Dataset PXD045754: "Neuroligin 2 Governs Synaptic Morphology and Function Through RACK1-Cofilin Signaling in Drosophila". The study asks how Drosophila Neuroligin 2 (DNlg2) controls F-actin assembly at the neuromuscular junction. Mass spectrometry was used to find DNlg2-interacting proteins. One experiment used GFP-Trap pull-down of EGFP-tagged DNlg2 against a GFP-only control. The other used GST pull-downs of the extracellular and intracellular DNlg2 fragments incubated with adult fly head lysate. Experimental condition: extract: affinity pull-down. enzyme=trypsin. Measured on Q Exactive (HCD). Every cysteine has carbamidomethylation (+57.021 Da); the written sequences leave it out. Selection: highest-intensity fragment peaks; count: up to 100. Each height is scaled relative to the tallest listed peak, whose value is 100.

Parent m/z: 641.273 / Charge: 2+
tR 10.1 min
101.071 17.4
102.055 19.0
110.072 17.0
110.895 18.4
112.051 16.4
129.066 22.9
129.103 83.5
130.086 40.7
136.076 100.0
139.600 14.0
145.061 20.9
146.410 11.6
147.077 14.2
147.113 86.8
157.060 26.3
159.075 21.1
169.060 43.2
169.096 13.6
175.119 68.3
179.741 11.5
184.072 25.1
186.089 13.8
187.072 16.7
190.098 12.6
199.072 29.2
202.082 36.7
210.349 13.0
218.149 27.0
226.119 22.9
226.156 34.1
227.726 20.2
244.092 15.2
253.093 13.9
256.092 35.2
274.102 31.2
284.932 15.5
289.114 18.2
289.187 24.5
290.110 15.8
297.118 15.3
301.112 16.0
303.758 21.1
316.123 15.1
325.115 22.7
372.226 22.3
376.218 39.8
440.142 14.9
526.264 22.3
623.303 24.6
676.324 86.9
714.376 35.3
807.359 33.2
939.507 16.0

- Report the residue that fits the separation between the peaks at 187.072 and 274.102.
  A difference of 87.030 is observed; it matches serine (S), residue mass 87.032.

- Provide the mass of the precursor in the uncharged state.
  Using (m/z − 1.00728) × 2, the mass is 1280.531 Da.

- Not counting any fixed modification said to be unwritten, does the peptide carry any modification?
  Negative.

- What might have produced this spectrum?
  EGSSNMGQDSAAK - 99%

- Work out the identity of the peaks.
  - immonium Q, 101.071
- a1, 102.055
- y1-H2O, 129.103
- y1-NH3, 130.086
- y1, 147.113
- a2, 159.075
- b2-H2O, 169.060
- b2, 187.072
- y2, 218.149
- b3-H2O, 256.092
- b3, 274.102
- int SSN, 289.114
- y3, 289.187
- int GQD, 301.112
- y4, 376.218
- y7, 676.324
- y8, 807.359

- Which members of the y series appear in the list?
  y1, y2, y3, y4, y7 and y8.

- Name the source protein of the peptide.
  ethanolamine-phosphate cytidylyltransferase (Pect, Q8IP80), residues 171 to 183.

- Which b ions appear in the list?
  b2 and b3.

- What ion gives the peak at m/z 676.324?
  That peak, m/z 676.324, is y7: the last 7 residues (GQDSAAK), charge 1+.